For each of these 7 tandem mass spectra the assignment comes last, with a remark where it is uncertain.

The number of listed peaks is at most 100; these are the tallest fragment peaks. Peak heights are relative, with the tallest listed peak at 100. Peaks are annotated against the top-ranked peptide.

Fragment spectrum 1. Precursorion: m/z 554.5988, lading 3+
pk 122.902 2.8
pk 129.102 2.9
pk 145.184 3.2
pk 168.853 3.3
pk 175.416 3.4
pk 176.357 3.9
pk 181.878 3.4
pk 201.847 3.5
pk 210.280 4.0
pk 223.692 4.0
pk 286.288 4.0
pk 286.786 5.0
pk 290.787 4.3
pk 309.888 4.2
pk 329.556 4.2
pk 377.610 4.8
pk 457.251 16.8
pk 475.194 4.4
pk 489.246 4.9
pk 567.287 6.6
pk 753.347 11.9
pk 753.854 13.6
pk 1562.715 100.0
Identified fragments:
a2+ 129.102
y4+ 457.251
y10++ 567.287
y14++ 753.347
y14++ 13C 753.854
y15+ 1562.715
Shortlist: {"VGGGEEIVGEQQPQGR + a sodium ion in place of a proton (+21.982 Da) (site open)": "30%"}

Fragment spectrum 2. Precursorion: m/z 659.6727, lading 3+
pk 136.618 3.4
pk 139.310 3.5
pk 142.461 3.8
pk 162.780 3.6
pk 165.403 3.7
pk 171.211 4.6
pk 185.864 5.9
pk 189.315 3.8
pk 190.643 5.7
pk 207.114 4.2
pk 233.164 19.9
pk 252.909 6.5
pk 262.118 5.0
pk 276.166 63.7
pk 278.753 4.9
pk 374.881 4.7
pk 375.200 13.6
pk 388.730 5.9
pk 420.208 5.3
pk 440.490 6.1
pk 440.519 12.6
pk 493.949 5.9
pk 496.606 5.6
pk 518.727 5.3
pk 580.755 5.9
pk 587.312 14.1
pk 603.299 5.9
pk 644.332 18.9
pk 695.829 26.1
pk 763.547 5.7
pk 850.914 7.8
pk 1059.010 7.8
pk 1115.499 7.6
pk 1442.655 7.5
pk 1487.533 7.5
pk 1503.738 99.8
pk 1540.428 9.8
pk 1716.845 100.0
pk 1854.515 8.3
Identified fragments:
a2+ 233.164
internal FN 262.118
y2+ 276.166
b3+ 375.200
y5+ 587.312
y6+ 644.332
y13++ 695.829
y14+ 1503.738
y16+ 1716.845
Shortlist: {"IFNVLGEPVDNLGPVDTR, carrying a sodium ion in place of a proton (+21.982 Da) at an undetermined site": "40%"}

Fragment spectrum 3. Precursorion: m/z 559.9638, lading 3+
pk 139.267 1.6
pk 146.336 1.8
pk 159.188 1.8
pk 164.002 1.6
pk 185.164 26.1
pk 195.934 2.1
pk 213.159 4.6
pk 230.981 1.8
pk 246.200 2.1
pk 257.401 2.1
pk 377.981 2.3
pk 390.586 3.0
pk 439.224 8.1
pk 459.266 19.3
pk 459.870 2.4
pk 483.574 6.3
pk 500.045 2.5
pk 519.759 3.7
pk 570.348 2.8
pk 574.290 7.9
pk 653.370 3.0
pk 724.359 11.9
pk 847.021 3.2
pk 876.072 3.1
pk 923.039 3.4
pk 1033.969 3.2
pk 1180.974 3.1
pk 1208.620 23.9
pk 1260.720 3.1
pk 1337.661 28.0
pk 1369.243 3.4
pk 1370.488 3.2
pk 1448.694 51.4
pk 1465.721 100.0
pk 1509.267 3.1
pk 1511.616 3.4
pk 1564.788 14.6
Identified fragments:
a2+ 185.164
b2+ 213.159
y4+ 459.266
y9++ 519.759
y5+ 574.290
y13-H2O++ 724.359
y11+ 1208.620
y12+ 1337.661
y13-NH3+ 1448.694
y13+ 1465.721
y14+ 1564.788
Shortlist: {"LVQEAVDTLLDNGIR and a sodium ion in place of a proton (+21.982 Da), position not fixed by the fragments": "90%"}

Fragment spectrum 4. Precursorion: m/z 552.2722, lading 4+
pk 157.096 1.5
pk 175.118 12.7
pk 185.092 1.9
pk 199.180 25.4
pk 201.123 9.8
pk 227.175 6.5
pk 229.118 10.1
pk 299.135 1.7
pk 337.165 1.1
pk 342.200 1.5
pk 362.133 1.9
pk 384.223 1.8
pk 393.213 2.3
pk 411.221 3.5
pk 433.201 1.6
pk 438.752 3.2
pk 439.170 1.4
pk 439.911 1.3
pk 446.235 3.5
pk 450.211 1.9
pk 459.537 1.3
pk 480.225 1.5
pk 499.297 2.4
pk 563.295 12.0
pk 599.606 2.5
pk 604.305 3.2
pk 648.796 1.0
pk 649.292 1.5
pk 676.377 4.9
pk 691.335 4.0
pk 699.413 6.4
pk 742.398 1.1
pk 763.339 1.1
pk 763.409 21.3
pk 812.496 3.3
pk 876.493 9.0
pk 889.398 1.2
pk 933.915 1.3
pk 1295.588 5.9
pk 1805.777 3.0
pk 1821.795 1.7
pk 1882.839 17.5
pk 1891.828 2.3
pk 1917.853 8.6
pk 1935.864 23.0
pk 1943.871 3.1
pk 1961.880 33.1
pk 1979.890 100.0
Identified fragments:
internal GV 157.096
y1+ 175.118
internal PS 185.092
a2+ 199.180
internal IS 201.123
b2+ 227.175
internal PSGG 299.135
y7-H2O++ 337.165
y4+ 446.235
y6+ 604.305
y7+ 691.335
y19-H2O++ 889.398
y20+ 1882.839
y21-H2O+ 1961.880
y21+ 1979.890
Shortlist: {"LLPSGGISADGPPTTLSGTGVDR + a calcium ion in place of two protons (+37.947 Da) (site open)": "40%"}

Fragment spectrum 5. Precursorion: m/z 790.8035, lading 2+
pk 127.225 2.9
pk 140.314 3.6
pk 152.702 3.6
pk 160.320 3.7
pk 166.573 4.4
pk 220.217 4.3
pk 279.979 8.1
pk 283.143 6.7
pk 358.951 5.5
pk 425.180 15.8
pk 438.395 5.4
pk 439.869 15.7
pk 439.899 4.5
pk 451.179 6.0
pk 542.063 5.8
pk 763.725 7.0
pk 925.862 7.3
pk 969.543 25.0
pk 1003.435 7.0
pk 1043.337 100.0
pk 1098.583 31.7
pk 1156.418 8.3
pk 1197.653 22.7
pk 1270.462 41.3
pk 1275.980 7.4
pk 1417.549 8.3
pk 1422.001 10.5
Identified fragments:
a2+ 283.143
b3+ 425.180
y9+ 1043.337
y10+ 1156.418
y11+ 1270.462
Shortlist: {"YFNIAENEGEEED with a sodium ion in place of a proton (+21.982 Da) (unlocalised)": "40%"}

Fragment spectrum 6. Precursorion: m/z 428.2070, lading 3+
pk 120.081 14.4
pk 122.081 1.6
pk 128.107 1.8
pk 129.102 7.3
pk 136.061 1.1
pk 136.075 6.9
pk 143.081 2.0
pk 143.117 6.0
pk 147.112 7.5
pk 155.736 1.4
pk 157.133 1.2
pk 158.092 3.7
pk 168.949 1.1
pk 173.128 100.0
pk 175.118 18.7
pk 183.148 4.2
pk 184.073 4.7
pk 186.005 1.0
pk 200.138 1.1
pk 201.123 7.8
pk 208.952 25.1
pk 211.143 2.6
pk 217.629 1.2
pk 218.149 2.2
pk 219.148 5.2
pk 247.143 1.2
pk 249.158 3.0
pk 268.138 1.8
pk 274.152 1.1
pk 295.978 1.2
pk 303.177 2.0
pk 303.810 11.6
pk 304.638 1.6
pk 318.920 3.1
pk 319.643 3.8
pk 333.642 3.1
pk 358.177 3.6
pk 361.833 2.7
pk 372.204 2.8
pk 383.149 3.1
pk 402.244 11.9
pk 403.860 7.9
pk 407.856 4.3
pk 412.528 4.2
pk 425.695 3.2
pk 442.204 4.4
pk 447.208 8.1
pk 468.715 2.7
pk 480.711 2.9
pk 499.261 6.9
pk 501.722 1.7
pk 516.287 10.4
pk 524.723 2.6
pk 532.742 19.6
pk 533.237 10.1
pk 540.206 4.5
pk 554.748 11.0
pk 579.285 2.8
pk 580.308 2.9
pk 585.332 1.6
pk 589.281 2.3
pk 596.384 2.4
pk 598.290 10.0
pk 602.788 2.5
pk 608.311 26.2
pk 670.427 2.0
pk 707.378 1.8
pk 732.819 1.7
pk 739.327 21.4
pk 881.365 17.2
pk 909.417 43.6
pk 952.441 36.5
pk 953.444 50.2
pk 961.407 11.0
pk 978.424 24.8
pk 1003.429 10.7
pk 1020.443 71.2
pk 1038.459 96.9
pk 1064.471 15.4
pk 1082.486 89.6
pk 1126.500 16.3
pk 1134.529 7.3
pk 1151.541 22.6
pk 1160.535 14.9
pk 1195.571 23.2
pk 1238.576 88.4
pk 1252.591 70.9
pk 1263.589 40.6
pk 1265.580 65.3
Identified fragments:
y1-NH3+ 158.092
a2+ 173.128
y1+ 175.118
b2+ 201.123
y2+ 303.177
y3+ 402.244
y4-NH3+ 499.261
y4+ 516.287
y9-H2O++ 532.742
y9-NH3++ 533.237
y10-H2O++ 589.281
y10++ 598.290
b8+ 881.365
y9-H2O+ 1064.471
y9+ 1082.486
y10+ 1195.571
Shortlist: {"SLEGLQTNVQR and a calcium ion in place of two protons (+37.947 Da), position not fixed by the fragments": "90%"}

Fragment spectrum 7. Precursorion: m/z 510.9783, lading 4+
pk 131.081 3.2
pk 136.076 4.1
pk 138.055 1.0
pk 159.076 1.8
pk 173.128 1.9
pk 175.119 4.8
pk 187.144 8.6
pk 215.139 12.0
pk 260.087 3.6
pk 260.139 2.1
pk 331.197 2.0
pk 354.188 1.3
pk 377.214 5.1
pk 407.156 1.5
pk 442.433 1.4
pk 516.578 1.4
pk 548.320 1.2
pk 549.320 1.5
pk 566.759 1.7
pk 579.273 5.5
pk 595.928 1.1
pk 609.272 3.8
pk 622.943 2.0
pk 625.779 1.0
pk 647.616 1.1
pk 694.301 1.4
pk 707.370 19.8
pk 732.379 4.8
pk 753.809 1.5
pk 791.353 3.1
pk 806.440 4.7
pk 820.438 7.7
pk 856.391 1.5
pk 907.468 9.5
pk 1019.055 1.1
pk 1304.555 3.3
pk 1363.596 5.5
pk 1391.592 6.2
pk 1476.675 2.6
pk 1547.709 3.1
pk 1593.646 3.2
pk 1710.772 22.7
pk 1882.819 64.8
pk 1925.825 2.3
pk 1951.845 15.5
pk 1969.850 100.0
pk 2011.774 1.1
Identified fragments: none
Shortlist: no peptide assigned

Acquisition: Organism(s): Arabidopsis thaliana. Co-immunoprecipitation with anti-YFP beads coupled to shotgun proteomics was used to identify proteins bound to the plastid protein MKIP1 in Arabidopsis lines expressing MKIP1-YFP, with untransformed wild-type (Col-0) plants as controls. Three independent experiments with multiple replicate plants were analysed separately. The peptides come from proteins digested with trypsin. What were the spectra measured on? Q Exactive. Processing: isotope clusters collapsed and converted to charge 1; other peaks left as measured.